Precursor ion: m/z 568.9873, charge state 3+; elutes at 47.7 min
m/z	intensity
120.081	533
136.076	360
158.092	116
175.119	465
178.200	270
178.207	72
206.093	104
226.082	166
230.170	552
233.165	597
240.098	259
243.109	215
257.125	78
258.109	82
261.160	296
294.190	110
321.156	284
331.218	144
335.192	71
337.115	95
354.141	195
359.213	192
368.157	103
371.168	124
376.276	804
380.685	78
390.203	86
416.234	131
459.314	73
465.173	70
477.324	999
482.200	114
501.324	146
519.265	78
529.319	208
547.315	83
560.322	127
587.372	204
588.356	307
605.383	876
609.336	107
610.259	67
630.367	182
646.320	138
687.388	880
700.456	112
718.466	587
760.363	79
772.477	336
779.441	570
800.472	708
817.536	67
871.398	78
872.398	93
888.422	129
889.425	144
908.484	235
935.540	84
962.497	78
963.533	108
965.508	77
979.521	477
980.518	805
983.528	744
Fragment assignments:
120.081 → immonium F
230.170 → intact tag
233.165 → a2
261.160 → b2
294.190 → y3-H2O²⁺
371.168 → internal QQN
376.276 → y1
390.203 → b3
459.314 → y2-H2O
477.324 → y2
587.372 → y3-H2O
588.356 → y3-NH3
605.383 → y3
646.320 → b5
700.456 → y4-H2O
718.466 → y4
760.363 → b6
779.441 → y11²⁺
817.536 → y5
871.398 → b7-NH3
888.422 → b7
889.425 → b7 iso1
Likeliest peptide: FLEQQNQVLQTK(tmt) (0.99)
Mods: a TMT 6/10/11-plex tag on K12
Calculated monoisotopic mass: 1703.9409 Da
Mass error: -0.5 ppm
Share of listed intensity explained: 45%
Cleavages seen: 10 of 11
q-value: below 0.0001
Neutral mass: 1703.940 Da
Order not shown by the fragments: none

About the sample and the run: Organism(s): Mus musculus. Conditions of this sample: run type: fraction series; material: liver; genotype: Hlcs floxed; time: 24 h fasted; tmt mix: eGFP-injected control and iCre-injected Hlcs liver knockout; fraction: 13. Digestion enzyme: trypsin. The measurements used Orbitrap Fusion Lumos as the mass spectrometer and HCD for fragmentation.